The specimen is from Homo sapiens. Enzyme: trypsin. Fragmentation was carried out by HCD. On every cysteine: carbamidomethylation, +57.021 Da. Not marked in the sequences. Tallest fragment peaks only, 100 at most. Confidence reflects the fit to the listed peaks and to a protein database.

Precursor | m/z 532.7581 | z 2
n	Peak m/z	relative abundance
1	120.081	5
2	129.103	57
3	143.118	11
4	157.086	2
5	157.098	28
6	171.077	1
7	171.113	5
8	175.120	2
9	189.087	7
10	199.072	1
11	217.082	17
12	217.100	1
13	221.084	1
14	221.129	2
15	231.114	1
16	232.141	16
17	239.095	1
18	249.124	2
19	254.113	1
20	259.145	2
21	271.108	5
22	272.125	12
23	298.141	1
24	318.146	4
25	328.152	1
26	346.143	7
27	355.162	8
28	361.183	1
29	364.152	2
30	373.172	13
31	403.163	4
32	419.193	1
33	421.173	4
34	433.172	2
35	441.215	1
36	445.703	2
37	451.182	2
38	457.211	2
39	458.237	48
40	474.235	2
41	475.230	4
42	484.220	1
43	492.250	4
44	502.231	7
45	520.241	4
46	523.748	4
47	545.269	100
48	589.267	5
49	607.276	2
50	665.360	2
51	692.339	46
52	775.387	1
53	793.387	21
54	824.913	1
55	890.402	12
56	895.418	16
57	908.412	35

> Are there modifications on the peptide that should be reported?
Yes. The peptide carries the following: deamidation on N3.

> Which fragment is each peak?
imm. F at 120.081, a2 at 129.103, b2 at 157.098, y1 at 175.120, N(+0.98)T-CO internal at 189.087, N(+0.98)T-H2O internal at 199.072, N(+0.98)T internal at 217.082, TF-CO internal at 221.129, TF-H2O internal at 231.114, y2 at 232.141, TF internal at 249.124, b3-H2O at 254.113, b3 at 272.125, N(+0.98)TF-H2O internal at 346.143, b4-H2O at 355.162, y3 at 361.183, N(+0.98)TF internal at 364.152, b4 at 373.172, y4-NH3 at 441.215, y8-H2O(2+) at 445.703, N(+0.98)TFS internal at 451.182, y4 at 458.237, a5 at 492.250, b5-H2O at 502.231, b5 at 520.241, prec-H2O(2+) at 523.748, y5 at 545.269, b6-H2O at 589.267, b6 at 607.276, y6 at 692.339, y7 at 793.387, y8 at 908.412

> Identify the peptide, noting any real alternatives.
GVN(+0.98)TFSPEGR
Confidence: confident, 99%

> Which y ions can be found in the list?
y1, y2, y3, y4, y5, y6, y7 and y8.

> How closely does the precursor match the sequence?
m/z (calc) = 532.7540; error = +7.7 ppm.

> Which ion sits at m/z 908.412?
The peak at m/z 908.412 is y8: the last 8 residues (NTFSPEGR), charge 1+.